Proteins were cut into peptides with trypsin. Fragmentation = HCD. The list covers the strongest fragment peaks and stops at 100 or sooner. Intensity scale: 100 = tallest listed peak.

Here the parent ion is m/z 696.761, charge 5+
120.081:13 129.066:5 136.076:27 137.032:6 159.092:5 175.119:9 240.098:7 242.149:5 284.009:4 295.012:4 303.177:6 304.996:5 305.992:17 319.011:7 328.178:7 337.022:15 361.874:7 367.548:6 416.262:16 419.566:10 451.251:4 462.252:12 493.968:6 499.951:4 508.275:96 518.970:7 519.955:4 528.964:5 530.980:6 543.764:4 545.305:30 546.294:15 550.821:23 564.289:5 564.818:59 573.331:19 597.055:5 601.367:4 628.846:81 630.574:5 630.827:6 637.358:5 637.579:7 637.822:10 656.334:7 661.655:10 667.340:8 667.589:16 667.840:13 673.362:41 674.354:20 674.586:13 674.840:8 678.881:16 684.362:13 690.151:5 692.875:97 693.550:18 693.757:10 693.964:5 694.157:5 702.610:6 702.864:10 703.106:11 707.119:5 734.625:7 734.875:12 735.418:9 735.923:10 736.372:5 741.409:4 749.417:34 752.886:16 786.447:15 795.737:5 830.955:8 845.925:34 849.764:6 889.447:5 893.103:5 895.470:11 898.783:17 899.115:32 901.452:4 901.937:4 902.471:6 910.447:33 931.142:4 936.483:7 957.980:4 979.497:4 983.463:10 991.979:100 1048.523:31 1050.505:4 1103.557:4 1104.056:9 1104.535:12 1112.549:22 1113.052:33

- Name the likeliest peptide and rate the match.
  GRDRIVFGNIQQIYEWHRDYFLQELQR - very strong, 99%

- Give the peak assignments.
  120.08,imm. F
136.08,imm. Y
159.09,imm. W
175.12,y(1)
242.15,int IQ
303.18,y(2)
328.18,y(5)-H2O++
416.26,y(3)
419.57,b(11)+++
451.25,b(8)++
462.25,b(12)+++
499.95,b(13)+++
508.28,b(9)++
545.31,y(4)
564.29,y(12)+++
564.82,b(10)++
628.85,b(11)++
656.33,y(5)-NH3
661.66,y(14)+++
673.36,y(5)
684.36,y(10)++
692.88,b(12)++
749.42,b(13)++
752.89,y(11)++
786.45,y(6)
830.96,b(14)++
845.93,y(12)++
849.76,b(20)+++
895.47,b(15)++
898.78,b(21)+++
899.12,b(21)+++ isotope
901.94,y(13)-NH3++
910.45,y(13)++
936.48,b(22)+++
979.50,b(16)-H2O++
983.46,y(14)-NH3++
991.98,y(14)++
1048.52,y(15)++
1112.55,y(16)++
1113.05,y(16)++ isotope

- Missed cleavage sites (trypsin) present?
  Yes, 3: after R2, R4 and R18.

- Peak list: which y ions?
  y1, y2, y3, y4, y5, y6, y10, y11, y12, y13, y14, y15 and y16.